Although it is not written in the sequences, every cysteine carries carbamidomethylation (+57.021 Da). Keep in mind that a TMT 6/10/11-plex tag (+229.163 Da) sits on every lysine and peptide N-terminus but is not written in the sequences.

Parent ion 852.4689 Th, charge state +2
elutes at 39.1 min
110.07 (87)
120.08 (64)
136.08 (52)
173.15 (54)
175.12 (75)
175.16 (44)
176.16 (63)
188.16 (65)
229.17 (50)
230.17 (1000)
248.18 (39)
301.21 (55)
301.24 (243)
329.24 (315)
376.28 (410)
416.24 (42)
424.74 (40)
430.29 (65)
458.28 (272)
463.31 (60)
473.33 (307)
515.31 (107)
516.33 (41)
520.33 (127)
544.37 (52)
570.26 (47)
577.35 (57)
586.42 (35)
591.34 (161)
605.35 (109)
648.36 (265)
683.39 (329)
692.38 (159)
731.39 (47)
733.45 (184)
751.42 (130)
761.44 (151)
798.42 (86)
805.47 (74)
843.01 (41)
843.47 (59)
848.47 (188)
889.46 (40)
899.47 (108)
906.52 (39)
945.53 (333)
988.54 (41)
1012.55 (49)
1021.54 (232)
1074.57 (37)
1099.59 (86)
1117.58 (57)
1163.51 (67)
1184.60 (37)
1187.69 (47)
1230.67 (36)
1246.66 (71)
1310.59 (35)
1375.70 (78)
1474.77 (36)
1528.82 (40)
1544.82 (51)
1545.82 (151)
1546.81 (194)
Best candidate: VEFSLTDYGSK
Estimated confidence: 99%
Precursor mass error: +2.9 ppm
Source protein: Collagen alpha-3(VI) chain (COL6A3, P12111)
Organism: Homo sapiens
Order taken from the database: none
Interpreted peaks:
120.08 immonium F
136.08 immonium Y
230.17 tag ion
301.24 a1
329.24 b1
376.28 y1
430.29 a2
458.28 b2
463.31 y2
520.33 y3
577.35 a3
605.35 b3
683.39 y4
692.38 b4
798.42 y5
805.47 b5
843.47 precursor-H2O++
899.47 y6
906.52 b6
1012.55 y7
1021.54 b7
1099.59 y8
1184.60 b8
1246.66 y9
1375.70 y10

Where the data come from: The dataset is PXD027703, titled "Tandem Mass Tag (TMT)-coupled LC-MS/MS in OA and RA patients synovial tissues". Sample origin: Homo sapiens. Experimental condition: run type: fraction series; material: synovial tissue; mixed groups: rheumatoid arthritis pools and osteoarthritis pools; extract: high pH reversed-phase peptide fraction. Proteins were cut into peptides with trypsin. The spectra come from Q Exactive, and fragmentation was by HCD.